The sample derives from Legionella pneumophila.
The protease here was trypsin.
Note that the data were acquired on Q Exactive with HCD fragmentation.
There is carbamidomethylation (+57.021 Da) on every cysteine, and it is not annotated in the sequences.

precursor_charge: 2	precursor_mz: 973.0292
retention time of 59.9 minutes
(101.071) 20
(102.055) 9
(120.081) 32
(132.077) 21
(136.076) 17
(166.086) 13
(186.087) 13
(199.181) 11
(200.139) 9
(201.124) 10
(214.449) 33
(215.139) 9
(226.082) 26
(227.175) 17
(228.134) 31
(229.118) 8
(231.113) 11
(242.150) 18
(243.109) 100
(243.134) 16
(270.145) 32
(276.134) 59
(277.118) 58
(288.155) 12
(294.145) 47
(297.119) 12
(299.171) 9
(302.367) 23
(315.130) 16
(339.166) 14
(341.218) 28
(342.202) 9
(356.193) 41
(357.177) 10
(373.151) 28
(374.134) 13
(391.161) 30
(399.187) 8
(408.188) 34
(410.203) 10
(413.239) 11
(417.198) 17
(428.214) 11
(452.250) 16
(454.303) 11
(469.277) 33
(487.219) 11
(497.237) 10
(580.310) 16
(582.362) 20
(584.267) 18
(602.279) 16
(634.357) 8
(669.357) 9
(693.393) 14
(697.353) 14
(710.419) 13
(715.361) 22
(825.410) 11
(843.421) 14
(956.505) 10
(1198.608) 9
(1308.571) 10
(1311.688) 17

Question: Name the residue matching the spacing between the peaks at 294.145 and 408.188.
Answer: Delta = 114.043; match: asparagine (N) (residue mass 114.043).

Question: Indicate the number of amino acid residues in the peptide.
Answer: 17 residues long.

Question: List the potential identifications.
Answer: SSIEGQLQIQNILLNQF 99%

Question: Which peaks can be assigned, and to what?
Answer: {"imm(Q)": 101.07, "imm(E)": 102.06, "imm(F)": 120.08, "y1": 166.09, "b3-H2O": 270.15, "y2-H2O": 276.13, "y2-NH3": 277.12, "b3": 288.16, "y2": 294.15, "internal EGQ-H2O": 297.12, "internal GQL": 299.17, "internal EGQ": 315.13, "internal NIL": 341.22, "internal IQN": 356.19, "y3-NH3": 391.16, "b4-H2O": 399.19, "y3": 408.19, "b4": 417.20, "internal IEGQ": 428.21, "internal NILL": 454.30, "internal IQNI": 469.28, "b6-H2O": 584.27, "b6": 602.28, "y5": 634.36, "b7-H2O": 697.35, "b7": 715.36, "b8-H2O": 825.41, "b8": 843.42, "b9": 956.51, "b11": 1198.61, "b12": 1311.69}

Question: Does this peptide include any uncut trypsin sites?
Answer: No.